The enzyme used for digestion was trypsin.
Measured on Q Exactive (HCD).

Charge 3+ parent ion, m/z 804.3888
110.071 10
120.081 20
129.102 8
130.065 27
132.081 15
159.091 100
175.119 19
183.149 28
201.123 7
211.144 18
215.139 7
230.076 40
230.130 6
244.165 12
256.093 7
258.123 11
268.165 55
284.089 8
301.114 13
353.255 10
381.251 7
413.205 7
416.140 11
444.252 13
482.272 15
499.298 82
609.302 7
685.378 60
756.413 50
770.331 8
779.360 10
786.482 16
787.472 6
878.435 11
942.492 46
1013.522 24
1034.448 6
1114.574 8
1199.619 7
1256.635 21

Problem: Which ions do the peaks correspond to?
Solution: {"immonium W": 159.091, "y1": 175.119, "PL-CO internal": 183.149, "PL internal": 211.144, "TL internal": 215.139, "b2": 230.076, "WA-CO internal": 230.130, "WA internal": 258.123, "b3-NH3": 284.089, "b3": 301.114, "b4": 416.140, "y4-NH3": 482.272, "y4": 499.298, "y5": 685.378, "y6": 756.413, "b8": 770.331, "y7": 942.492, "y8": 1013.522, "y9": 1199.619, "y10": 1256.635}

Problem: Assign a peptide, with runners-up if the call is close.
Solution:
1) DNADPSGLGNTLGWAWAWPLNR	high, 99%

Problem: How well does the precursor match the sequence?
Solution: Taking 804.3891 as the calculated m/z, the error equals -0.4 ppm.

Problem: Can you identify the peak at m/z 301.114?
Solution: Ion b3 is the peak at m/z 301.114: the first 3 residues (DNA), charge 1+.

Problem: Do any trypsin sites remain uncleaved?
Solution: No missed cleavages.

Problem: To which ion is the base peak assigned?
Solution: m/z 159.091 is identified as immonium W, representing the immonium ion of tryptophan.